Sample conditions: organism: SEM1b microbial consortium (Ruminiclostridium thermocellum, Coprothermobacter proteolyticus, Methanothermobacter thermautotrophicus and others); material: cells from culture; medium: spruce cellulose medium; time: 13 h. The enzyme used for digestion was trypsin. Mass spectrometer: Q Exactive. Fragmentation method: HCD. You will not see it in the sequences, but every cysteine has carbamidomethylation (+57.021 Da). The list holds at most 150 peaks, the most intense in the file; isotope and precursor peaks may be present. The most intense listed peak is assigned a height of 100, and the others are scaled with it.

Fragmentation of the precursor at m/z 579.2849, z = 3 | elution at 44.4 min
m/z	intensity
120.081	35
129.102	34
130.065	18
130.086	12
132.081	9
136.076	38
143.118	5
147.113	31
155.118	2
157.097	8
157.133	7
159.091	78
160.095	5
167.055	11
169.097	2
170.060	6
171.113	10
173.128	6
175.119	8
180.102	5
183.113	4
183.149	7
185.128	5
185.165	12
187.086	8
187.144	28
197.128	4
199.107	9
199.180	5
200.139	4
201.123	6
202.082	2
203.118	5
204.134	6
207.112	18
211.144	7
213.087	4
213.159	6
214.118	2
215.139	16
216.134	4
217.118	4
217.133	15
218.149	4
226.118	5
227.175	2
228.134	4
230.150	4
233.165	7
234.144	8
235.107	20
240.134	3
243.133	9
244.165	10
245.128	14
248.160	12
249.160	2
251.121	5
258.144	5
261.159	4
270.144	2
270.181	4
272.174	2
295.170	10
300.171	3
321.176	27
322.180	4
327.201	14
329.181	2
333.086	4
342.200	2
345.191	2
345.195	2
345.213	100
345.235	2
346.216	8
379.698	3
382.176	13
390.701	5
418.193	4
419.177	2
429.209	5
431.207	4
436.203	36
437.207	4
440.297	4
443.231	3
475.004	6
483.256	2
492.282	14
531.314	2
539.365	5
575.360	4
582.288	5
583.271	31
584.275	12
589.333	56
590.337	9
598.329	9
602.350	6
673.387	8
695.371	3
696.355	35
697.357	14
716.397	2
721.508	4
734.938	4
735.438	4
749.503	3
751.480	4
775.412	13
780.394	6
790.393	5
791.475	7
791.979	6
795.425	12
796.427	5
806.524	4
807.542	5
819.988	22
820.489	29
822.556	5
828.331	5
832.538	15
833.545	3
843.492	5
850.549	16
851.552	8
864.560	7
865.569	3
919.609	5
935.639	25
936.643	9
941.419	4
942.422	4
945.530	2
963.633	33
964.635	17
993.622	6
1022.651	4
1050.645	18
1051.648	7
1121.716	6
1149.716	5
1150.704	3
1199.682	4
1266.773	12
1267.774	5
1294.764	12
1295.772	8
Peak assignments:
m/z 147.11: y_1 +K
m/z 234.14: y_2 +S
m/z 321.18: y_3 +S
m/z 436.20: y_4 +N[Deamidated]
m/z 583.27: y_5 +F
m/z 696.36: y_6 +I
m/z 795.43: y_7 +V
m/z 235.11: b_2 +YA
m/z 382.18: b_3 +F
m/z 828.33: b_8
m/z 941.42: b_9 +L
m/z 129.10: y_1-H2O
m/z 130.09: y_1-NH3
m/z 216.13: y_2-H2O
m/z 217.12: y_2-NH3
m/z 418.19: y_4-H2O
m/z 419.18: y_4-NH3
m/z 207.11: a_2
m/z 202.08: GGS internal
m/z 327.20: NLV internal
m/z 120.08: Imm-F
m/z 136.08: Imm-Y
m/z 322.18: y_3 iso1
m/z 437.21: y_4 iso1
m/z 584.28: y_5 iso1
m/z 697.36: y_6 iso1
m/z 796.43: y_7 iso1
m/z 942.42: b_9 iso1
Top hit: YAFMGGSNLVIFN[Deamidated]SSK
How sure: almost certain
Calculated monoisotopic mass: 1734.8287 Da | Precursor error: +2.4 ppm | Backbone bonds with an ion: 10 of 15 | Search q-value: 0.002 | From protein: Extracellular solute-binding protein family 1 (Cthe_1020, A3DE73) | Location: 329-344 | Precursor neutral mass: 1734.833 Da | Residues whose order the peaks leave open: Y1-A2, M4-N8